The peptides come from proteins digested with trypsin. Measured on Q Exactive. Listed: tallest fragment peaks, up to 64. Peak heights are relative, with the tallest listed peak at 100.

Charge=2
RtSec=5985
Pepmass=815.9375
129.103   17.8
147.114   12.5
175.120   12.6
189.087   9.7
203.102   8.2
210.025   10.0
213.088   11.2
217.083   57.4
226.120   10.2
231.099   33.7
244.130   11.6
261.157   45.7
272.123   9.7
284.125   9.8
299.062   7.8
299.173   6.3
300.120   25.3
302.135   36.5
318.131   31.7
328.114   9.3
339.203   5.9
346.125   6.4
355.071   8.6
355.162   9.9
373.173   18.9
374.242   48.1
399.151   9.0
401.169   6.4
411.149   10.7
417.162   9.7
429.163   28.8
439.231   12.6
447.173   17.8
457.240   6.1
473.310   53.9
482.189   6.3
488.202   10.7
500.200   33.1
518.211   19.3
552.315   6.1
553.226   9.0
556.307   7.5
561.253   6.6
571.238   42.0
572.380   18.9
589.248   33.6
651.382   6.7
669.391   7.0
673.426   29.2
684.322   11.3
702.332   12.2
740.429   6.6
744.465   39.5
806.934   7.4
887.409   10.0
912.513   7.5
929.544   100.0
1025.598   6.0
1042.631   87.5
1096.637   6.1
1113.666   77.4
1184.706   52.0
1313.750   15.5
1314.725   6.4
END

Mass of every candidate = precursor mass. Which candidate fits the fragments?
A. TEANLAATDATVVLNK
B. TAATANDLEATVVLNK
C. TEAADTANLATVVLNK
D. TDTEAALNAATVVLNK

TDTEAALNAATVVLNK, option D.

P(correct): 99%
Interpreted peaks:
129.103	y1-H2O
147.114	y1
189.087	a2
203.102	TE-CO internal
213.088	TE-H2O internal
217.083	b2
231.099	TE internal
244.130	y2-NH3
261.157	y2
272.123	EAA internal
284.125	TEA-H2O internal
299.173	ALN internal
300.120	b3-H2O
302.135	TEA internal
318.131	b3
328.114	DTE-H2O internal
346.125	DTE internal
373.173	TEAA internal
374.242	y3
417.162	DTEA internal
429.163	b4-H2O
447.173	b4
473.310	y4
500.200	b5-H2O
518.211	b5
561.253	a6
571.238	b6-H2O
572.380	y5
589.248	b6
673.426	y6
684.322	b7-H2O
702.332	b7
744.465	y7
806.934	parent-H2O^2
887.409	b9
912.513	y9-NH3
929.544	y9
1025.598	y10-NH3
1042.631	y10
1096.637	y11-NH3
1113.666	y11
1184.706	y12
1313.750	y13